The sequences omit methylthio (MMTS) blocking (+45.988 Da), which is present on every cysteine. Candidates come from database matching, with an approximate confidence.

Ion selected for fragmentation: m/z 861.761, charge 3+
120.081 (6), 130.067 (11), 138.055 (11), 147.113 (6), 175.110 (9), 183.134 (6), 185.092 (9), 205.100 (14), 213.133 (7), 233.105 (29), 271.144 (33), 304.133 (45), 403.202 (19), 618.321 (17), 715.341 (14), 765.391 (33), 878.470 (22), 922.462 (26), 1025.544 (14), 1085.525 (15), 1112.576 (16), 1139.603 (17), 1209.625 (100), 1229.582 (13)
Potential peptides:
* KYIGGTSSQYSTTPSFLFLNSER: 90%
Backbone bonds with an ion: 8 of 22; Neutral mass: 2582.261 Da; Order not fixed by the main ion series: K1-Q9, S11-T13, L19-R23
Interpreted peaks: 120.08 immonium F, 185.09 internal PS, 618.32 y(5), 765.39 y(6), 878.47 y(7), 922.46 b(9), 1025.54 y(8), 1085.53 b(10), 1112.58 y(9), 1209.63 y(10)

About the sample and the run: Derived from Acipenser baerii. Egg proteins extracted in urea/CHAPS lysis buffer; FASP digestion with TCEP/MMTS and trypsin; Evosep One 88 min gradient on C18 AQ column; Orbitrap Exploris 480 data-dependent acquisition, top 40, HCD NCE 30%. The proteins had been digested by trypsin. The measurements were made on Orbitrap Exploris 480.